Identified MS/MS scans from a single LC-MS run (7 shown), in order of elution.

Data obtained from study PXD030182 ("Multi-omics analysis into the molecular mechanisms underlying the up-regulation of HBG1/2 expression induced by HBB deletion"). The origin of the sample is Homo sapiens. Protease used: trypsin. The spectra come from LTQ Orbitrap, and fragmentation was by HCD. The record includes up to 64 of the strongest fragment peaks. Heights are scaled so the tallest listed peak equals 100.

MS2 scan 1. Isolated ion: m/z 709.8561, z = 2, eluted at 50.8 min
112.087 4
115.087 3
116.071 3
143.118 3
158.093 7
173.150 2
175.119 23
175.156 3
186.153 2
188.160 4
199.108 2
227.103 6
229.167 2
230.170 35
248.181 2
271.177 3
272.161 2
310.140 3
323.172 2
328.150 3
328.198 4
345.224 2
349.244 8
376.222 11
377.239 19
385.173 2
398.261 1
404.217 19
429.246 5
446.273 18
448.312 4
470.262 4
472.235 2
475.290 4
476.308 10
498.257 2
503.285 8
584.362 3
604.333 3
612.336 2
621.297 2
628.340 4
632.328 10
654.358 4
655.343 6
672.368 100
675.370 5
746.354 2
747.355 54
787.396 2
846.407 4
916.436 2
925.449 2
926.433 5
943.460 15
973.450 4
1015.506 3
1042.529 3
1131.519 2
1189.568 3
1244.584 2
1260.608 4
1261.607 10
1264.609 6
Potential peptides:
- [+229.1629]-C[+71.0371]VEDPETGLR, probability 0.90
Fragment annotation:
112.087 4 immonium R-NH3
115.087 3 n/a
116.071 3 n/a
143.118 3 n/a
158.093 7 y1-NH3
173.150 2 n/a
175.119 23 y1
175.156 3 n/a
186.153 2 n/a
188.160 4 n/a
199.108 2 internal PE-CO
227.103 6 internal PE
229.167 2 n/a
230.170 35 intact tag
248.181 2 n/a
271.177 3 y2-NH3
272.161 2 internal TGL
310.140 3 internal PET-H2O
323.172 2 n/a
328.150 3 internal PET
328.198 4 y3-NH3
345.224 2 y3
349.244 8 n/a
376.222 11 a1
377.239 19 n/a
385.173 2 internal PETG
398.261 1 n/a
404.217 19 b1
429.246 5 y4-NH3
446.273 18 y4
448.312 4 n/a
470.262 4 n/a
472.235 2 n/a
475.290 4 a2
476.308 10 n/a
498.257 2 internal PETGL
503.285 8 b2
584.362 3 n/a
604.333 3 a3
612.336 2 n/a
621.297 2 n/a
628.340 4 n/a
632.328 10 b3
654.358 4 y6-H2O
655.343 6 y6-NH3
672.368 100 y6
675.370 5 n/a
746.354 2 n/a
747.355 54 b4
787.396 2 y7
846.407 4 n/a
916.436 2 y8
925.449 2 n/a
926.433 5 n/a
943.460 15 n/a
973.450 4 b6
1015.506 3 y9
1042.529 3 n/a
1131.519 2 b8
1189.568 3 n/a
1244.584 2 n/a
1260.608 4 n/a
1261.607 10 n/a
1264.609 6 n/a
Probable second peptide in the scan: (tmt)-FVPPQTSSGNR (2+, m/z 709.88): b2 476.308, y6 621.297, y8 846.407, y9 943.460, y10 1042.529

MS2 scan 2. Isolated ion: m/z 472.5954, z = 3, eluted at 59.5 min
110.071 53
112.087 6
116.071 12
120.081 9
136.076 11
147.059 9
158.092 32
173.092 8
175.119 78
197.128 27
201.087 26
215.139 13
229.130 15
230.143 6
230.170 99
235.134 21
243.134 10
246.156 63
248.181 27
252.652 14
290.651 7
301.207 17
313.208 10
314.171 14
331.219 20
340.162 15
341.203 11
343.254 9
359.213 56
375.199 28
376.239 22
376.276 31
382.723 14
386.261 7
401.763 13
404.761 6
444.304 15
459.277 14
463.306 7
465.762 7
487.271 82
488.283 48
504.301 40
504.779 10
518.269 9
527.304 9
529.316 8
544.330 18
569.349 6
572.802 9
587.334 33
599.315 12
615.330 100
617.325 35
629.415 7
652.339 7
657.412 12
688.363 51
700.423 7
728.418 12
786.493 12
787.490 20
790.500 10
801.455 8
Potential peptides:
- (tmt)-EQQLAEIEAR, probability 0.99
Monoisotopic mass: 1414.7619 Da
Fragment annotation:
110.071 53 n/a
112.087 6 immonium R-NH3
116.071 12 n/a
120.081 9 n/a
136.076 11 n/a
147.059 9 n/a
158.092 32 y1-NH3
173.092 8 internal AE-CO
175.119 78 y1
197.128 27 n/a
201.087 26 internal AE
215.139 13 internal EI-CO
229.130 15 y2-NH3
230.143 6 n/a
230.170 99 intact tag
235.134 21 n/a
243.134 10 internal EI
246.156 63 y2
248.181 27 n/a
252.652 14 n/a
290.651 7 n/a
301.207 17 n/a
313.208 10 n/a
314.171 14 internal LAE
331.219 20 a1
340.162 15 n/a
341.203 11 n/a
343.254 9 n/a
359.213 56 b1
375.199 28 y3
376.239 22 n/a
376.276 31 n/a
382.723 14 n/a
386.261 7 n/a
401.763 13 n/a
404.761 6 n/a
444.304 15 n/a
459.277 14 a2
463.306 7 n/a
465.762 7 n/a
487.271 82 b2
488.283 48 y4
504.301 40 n/a
504.779 10 n/a
518.269 9 n/a
527.304 9 n/a
529.316 8 n/a
544.330 18 n/a
569.349 6 n/a
572.802 9 n/a
587.334 33 a3
599.315 12 y5-H2O
615.330 100 b3
617.325 35 y5
629.415 7 n/a
652.339 7 n/a
657.412 12 n/a
688.363 51 y6
700.423 7 a4
728.418 12 b4
786.493 12 n/a
787.490 20 n/a
790.500 10 n/a
801.455 8 y7

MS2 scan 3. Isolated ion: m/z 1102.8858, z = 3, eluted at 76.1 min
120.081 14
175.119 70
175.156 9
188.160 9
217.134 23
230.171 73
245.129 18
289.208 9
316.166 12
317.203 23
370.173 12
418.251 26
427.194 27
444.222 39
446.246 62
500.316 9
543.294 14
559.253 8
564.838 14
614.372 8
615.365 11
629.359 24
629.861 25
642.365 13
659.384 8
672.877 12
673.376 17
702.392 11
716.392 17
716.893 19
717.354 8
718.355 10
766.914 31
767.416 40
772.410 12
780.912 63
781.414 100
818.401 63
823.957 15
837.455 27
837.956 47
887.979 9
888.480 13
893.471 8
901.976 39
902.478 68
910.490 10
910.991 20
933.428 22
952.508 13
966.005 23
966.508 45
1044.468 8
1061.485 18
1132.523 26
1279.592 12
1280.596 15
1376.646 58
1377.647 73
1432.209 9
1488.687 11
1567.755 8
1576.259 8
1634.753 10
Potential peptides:
- (tmt)-SEPVK(tmt)EESSELEQPFAQDTSSVGPDR, probability 0.99
Monoisotopic mass: 3305.6305 Da
Fragment annotation:
120.081 14 immonium F
175.119 70 y1
175.156 9 n/a
188.160 9 n/a
217.134 23 internal PF-CO
230.171 73 intact tag
245.129 18 internal PF
289.208 9 a1
316.166 12 internal PFA
317.203 23 b1
370.173 12 y3-NH3
418.251 26 a2
427.194 27 y4-NH3
444.222 39 y4
446.246 62 b2
500.316 9 b5++
543.294 14 b3
559.253 8 internal PFAQD
564.838 14 b6++
614.372 8 a4
615.365 11 n/a
629.359 24 b7++
629.861 25 b7++ iso1
642.365 13 b4
659.384 8 n/a
672.877 12 b8++
673.376 17 b8++ iso1
702.392 11 n/a
716.392 17 b9++
716.893 19 b9++ iso1
717.354 8 y7
718.355 10 n/a
766.914 31 n/a
767.416 40 n/a
772.410 12 n/a
780.912 63 b10++
781.414 100 b10++ iso1
818.401 63 y8
823.957 15 n/a
837.455 27 b11++
837.956 47 b11++ iso1
887.979 9 n/a
888.480 13 n/a
893.471 8 b12-NH3++
901.976 39 b12++
902.478 68 b12++ iso1
910.490 10 n/a
910.991 20 n/a
933.428 22 y9
952.508 13 n/a
966.005 23 b13++
966.508 45 b13++ iso1
1044.468 8 y10-NH3
1061.485 18 y10
1132.523 26 y11
1279.592 12 y12
1280.596 15 y12 iso1
1376.646 58 y13
1377.647 73 y13 iso1
1432.209 9 b22++
1488.687 11 n/a
1567.755 8 n/a
1576.259 8 n/a
1634.753 10 n/a

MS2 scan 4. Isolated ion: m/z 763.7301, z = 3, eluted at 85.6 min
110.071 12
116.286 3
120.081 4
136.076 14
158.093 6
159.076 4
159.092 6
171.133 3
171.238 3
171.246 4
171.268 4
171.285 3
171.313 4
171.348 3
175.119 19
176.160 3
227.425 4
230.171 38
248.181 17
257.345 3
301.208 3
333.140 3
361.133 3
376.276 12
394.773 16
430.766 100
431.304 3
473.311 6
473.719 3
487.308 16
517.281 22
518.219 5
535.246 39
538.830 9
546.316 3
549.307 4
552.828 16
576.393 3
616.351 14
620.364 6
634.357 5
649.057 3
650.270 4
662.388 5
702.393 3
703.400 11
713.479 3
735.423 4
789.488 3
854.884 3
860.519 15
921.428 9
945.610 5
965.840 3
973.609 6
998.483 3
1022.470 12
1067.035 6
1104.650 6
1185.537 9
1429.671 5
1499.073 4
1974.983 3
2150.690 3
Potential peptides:
- [+229.1629]-K[+229.1629]GTDIMYTGTLDC[+71.0371]WR, probability 0.90
Fragment annotation:
110.071 12 n/a
116.286 3 n/a
120.081 4 n/a
136.076 14 immonium Y
158.093 6 y1-NH3
159.076 4 internal GT
159.092 6 immonium W
171.133 3 n/a
171.238 3 n/a
171.246 4 n/a
171.268 4 n/a
171.285 3 n/a
171.313 4 n/a
171.348 3 n/a
175.119 19 y1
176.160 3 n/a
227.425 4 n/a
230.171 38 intact tag
248.181 17 n/a
257.345 3 n/a
301.208 3 n/a
333.140 3 internal C[+71.0371]W-CO
361.133 3 internal C[+71.0371]W
376.276 12 n/a
394.773 16 n/a
430.766 100 b4++
431.304 3 n/a
473.311 6 n/a
473.719 3 n/a
487.308 16 b5++
517.281 22 n/a
518.219 5 y3-NH3
535.246 39 y3
538.830 9 n/a
546.316 3 n/a
549.307 4 n/a
552.828 16 b6++
576.393 3 n/a
616.351 14 n/a
620.364 6 n/a
634.357 5 b7++
649.057 3 n/a
650.270 4 y4
662.388 5 n/a
702.393 3 n/a
703.400 11 n/a
713.479 3 n/a
735.423 4 n/a
789.488 3 n/a
854.884 3 n/a
860.519 15 b4
921.428 9 y7
945.610 5 a5
965.840 3 n/a
973.609 6 b5
998.483 3 n/a
1022.470 12 y8
1067.035 6 n/a
1104.650 6 b6
1185.537 9 y9
1429.671 5 y11
1499.073 4 n/a
1974.983 3 n/a
2150.690 3 n/a

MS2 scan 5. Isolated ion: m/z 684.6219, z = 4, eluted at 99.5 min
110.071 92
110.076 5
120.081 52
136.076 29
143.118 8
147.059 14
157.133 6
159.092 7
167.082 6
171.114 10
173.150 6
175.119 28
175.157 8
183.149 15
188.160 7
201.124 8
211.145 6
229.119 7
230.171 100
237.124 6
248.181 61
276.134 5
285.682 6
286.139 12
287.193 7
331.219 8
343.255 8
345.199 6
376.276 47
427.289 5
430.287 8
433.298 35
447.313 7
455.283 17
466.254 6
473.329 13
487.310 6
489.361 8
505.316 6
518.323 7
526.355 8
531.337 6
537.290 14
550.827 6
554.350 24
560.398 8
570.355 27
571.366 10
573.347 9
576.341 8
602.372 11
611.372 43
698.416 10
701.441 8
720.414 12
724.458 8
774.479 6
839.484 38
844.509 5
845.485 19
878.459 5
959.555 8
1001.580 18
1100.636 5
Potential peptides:
- [+229.1629]-GPAVGIDLGTTYSC[+71.0371]VGVFQHGK[+229.1629], probability 0.90
Fragment annotation:
110.071 92 immonium H
110.076 5 n/a
120.081 52 immonium F
136.076 29 immonium Y
143.118 8 internal AV-CO
147.059 14 n/a
157.133 6 n/a
159.092 7 n/a
167.082 6 n/a
171.114 10 internal AV
173.150 6 n/a
175.119 28 n/a
175.157 8 n/a
183.149 15 n/a
188.160 7 n/a
201.124 8 internal ID-CO
211.145 6 n/a
229.119 7 internal ID
230.171 100 intact tag
237.124 6 n/a
248.181 61 n/a
276.134 5 internal FQ
285.682 6 y3++
286.139 12 internal GID
287.193 7 b1
331.219 8 n/a
343.255 8 n/a
345.199 6 n/a
376.276 47 y1
427.289 5 a3
430.287 8 n/a
433.298 35 y2
447.313 7 n/a
455.283 17 b3
466.254 6 n/a
473.329 13 n/a
487.310 6 n/a
489.361 8 n/a
505.316 6 n/a
518.323 7 n/a
526.355 8 a4
531.337 6 n/a
537.290 14 n/a
550.827 6 y8++
554.350 24 b4
560.398 8 n/a
570.355 27 y3
571.366 10 n/a
573.347 9 n/a
576.341 8 n/a
602.372 11 n/a
611.372 43 b5
698.416 10 y4
701.441 8 n/a
720.414 12 n/a
724.458 8 b6
774.479 6 n/a
839.484 38 b7
844.509 5 n/a
845.485 19 y5
878.459 5 n/a
959.555 8 n/a
1001.580 18 y7
1100.636 5 y8

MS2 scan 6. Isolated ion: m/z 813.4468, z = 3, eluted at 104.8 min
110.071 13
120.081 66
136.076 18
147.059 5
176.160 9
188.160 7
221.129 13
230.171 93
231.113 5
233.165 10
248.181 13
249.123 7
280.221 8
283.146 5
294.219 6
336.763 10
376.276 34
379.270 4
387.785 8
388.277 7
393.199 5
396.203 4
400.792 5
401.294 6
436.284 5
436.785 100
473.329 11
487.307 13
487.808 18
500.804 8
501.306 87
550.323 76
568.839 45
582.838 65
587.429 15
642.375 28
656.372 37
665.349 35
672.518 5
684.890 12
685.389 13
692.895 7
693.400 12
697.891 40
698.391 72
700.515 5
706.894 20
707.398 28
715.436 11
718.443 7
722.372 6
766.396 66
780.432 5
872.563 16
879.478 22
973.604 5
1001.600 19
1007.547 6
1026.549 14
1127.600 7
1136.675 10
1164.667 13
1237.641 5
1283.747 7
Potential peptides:
- [+229.1629]-K[+229.1629]IGDEYFTFITDC[+71.0371]K[+229.1629], probability 0.90
Fragment annotation:
110.071 13 n/a
120.081 66 immonium F
136.076 18 immonium Y
147.059 5 n/a
176.160 9 n/a
188.160 7 n/a
221.129 13 internal FT-CO
230.171 93 intact tag
231.113 5 internal FT-H2O
233.165 10 n/a
248.181 13 n/a
249.123 7 internal FT
280.221 8 n/a
283.146 5 n/a
294.219 6 b1++
336.763 10 n/a
376.276 34 y1
379.270 4 b3++
387.785 8 n/a
388.277 7 n/a
393.199 5 n/a
396.203 4 n/a
400.792 5 n/a
401.294 6 n/a
436.284 5 n/a
436.785 100 b4++
473.329 11 n/a
487.307 13 n/a
487.808 18 n/a
500.804 8 n/a
501.306 87 b5++
550.323 76 y2
568.839 45 n/a
582.838 65 b6++
587.429 15 b1
642.375 28 n/a
656.372 37 b7++
665.349 35 y3
672.518 5 a2
684.890 12 n/a
685.389 13 n/a
692.895 7 n/a
693.400 12 n/a
697.891 40 b8-H2O++
698.391 72 n/a
700.515 5 b2
706.894 20 b8++
707.398 28 b8++ iso1
715.436 11 n/a
718.443 7 n/a
722.372 6 n/a
766.396 66 y4
780.432 5 b9++
872.563 16 b4
879.478 22 y5
973.604 5 a5
1001.600 19 b5
1007.547 6 n/a
1026.549 14 y6
1127.600 7 y7
1136.675 10 a6
1164.667 13 b6
1237.641 5 n/a
1283.747 7 n/a

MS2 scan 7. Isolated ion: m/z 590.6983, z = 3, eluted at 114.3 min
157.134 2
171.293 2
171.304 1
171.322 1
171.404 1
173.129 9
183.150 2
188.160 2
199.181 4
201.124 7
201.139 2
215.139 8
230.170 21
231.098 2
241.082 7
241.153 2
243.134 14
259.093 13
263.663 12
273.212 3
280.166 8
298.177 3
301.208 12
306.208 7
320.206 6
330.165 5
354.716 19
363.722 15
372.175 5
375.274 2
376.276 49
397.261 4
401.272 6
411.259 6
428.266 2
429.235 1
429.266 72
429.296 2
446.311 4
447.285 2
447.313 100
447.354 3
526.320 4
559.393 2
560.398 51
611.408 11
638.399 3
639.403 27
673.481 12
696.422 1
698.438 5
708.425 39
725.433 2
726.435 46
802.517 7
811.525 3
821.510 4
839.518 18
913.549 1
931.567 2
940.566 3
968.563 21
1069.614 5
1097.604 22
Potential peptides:
- (tmt)-AQPLSLEELLAK(tmt), probability 0.99
Monoisotopic mass: 1769.0704 Da
Fragment annotation:
157.134 2 n/a
171.293 2 n/a
171.304 1 n/a
171.322 1 n/a
171.404 1 n/a
173.129 9 internal LS-CO
183.150 2 n/a
188.160 2 n/a
199.181 4 n/a
201.124 7 internal LS
201.139 2 n/a
215.139 8 internal LE-CO
230.170 21 intact tag
231.098 2 internal EE-CO
241.082 7 internal EE-H2O
241.153 2 n/a
243.134 14 internal LE
259.093 13 internal EE
263.663 12 n/a
273.212 3 a1
280.166 8 internal PLS-H2O
298.177 3 internal PLS
301.208 12 b1
306.208 7 n/a
320.206 6 n/a
330.165 5 internal SLE
354.716 19 n/a
363.722 15 n/a
372.175 5 internal LEE
375.274 2 n/a
376.276 49 y1
397.261 4 n/a
401.272 6 a2
411.259 6 b2-H2O
428.266 2 n/a
429.235 1 n/a
429.266 72 b2
429.296 2 n/a
446.311 4 n/a
447.285 2 n/a
447.313 100 y2
447.354 3 n/a
526.320 4 b3
559.393 2 n/a
560.398 51 y3
611.408 11 a4
638.399 3 n/a
639.403 27 b4
673.481 12 y4
696.422 1 n/a
698.438 5 a5
708.425 39 b5-H2O
725.433 2 n/a
726.435 46 b5
802.517 7 y5
811.525 3 a6
821.510 4 b6-H2O
839.518 18 b6
913.549 1 y6-H2O
931.567 2 y6
940.566 3 a7
968.563 21 b7
1069.614 5 a8
1097.604 22 b8